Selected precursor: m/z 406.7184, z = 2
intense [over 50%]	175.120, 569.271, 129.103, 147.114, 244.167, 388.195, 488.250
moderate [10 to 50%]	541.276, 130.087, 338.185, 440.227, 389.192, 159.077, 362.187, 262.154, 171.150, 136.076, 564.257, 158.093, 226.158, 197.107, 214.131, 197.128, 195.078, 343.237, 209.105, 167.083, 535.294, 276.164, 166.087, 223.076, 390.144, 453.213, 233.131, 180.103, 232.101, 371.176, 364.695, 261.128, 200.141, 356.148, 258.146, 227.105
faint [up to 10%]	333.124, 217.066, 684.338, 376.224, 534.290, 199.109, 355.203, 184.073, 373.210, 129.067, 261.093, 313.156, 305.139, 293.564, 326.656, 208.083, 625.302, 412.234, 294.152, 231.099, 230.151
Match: GRPEEPK
Certainty: fairly high, 95%
Chemical formula: C34H57N11O12
Error: +4.2 ppm
Share of listed intensity explained: 39%
Bonds covered: 4 of 6
Assigned peaks:
b5	569.271
y1-H2O	129.103
y1	147.114
y2	244.167
a5	541.276
y1-NH3	130.087
b4	440.227
y2-H2O	226.158
b2-NH3	197.107
b2	214.131
PEE internal	356.148
y3-H2O	355.203
y3	373.210
a4	412.234

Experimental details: The specimen is from Arabidopsis thaliana. Recorded for this sample: strain: Col-0; genotype: wild type; material: seedlings (cotyledons); treatment: lincomycin; time: 6 days after sowing; extract: soluble protein fraction. The peptides result from digestion with trypsin. For these measurements the instrument was Q Exactive.